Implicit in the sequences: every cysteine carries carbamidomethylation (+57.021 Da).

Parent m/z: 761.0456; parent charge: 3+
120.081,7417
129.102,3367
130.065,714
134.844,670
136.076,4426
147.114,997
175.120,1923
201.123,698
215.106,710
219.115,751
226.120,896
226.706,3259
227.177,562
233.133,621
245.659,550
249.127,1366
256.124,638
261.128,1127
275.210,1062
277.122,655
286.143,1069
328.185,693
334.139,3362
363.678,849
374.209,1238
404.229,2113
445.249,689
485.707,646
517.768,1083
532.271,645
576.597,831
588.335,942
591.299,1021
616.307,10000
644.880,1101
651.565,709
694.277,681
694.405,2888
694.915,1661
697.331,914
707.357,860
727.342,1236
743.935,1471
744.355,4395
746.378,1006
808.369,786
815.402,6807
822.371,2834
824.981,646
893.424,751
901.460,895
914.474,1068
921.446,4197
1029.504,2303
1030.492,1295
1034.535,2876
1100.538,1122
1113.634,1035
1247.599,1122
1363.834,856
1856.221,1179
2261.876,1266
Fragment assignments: 175.12 is y1 +R | 404.23 is y3 +QT | 616.31 is y5 +PD | 744.36 is y6 +Q | 815.40 is y7 +A | 914.47 is y8 +V | 1029.50 is y9 +D | 1100.54 is y10 +A | 1247.60 is y11 +F | 261.13 is b2 +M(ox)L | 374.21 is b3 +I | 445.25 is b4 +A | 707.36 is b6 +M(diox)V | 822.37 is b7 +D | 921.45 is b8 +V | 1034.54 is b9 +I | 727.34 is y6-NH3 | 363.68 is y6-H2O²⁺ | 233.13 is a2 | 215.11 is internal VD | 219.12 is internal FA | 226.12 is internal QP | 227.18 is internal LI | 286.14 is internal ADV | 328.19 is internal DVI | 334.14 is internal FAD | 120.08 is imm. F
Candidate: M(ox)LIAM(diox)VDVIFADVAQPDQTR, 0.85
Modifications: oxidation on M1 and dioxidation on M5
Formula: C98H161N25O33S2
Theoretical neutral mass: 2280.1130 Da
Precursor mass error: +0.9 ppm
Intensity explained: 60%
Bonds covered: 15 of 19
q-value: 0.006
Source protein: rRNA 2'-O-methyltransferase fibrillarin (FBL, P22087)
Residues: 225-244
Organism: Homo sapiens
Order not shown by the fragments: M1-L2, M5-V6, P16-D17, Q18-T19

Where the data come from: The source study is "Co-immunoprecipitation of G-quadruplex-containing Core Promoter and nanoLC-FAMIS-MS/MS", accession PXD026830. The specimen is from Homo sapiens. Conditions of this sample: strain: HEK293T; material: nuclear extract; extract: pull-down with biotinylated G4-containing core promoter DNA; treatment: TMPyP4; dose: 20 µM. Digestion: trypsin. Spectra from Orbitrap Exploris 480, fragmentation method HCD.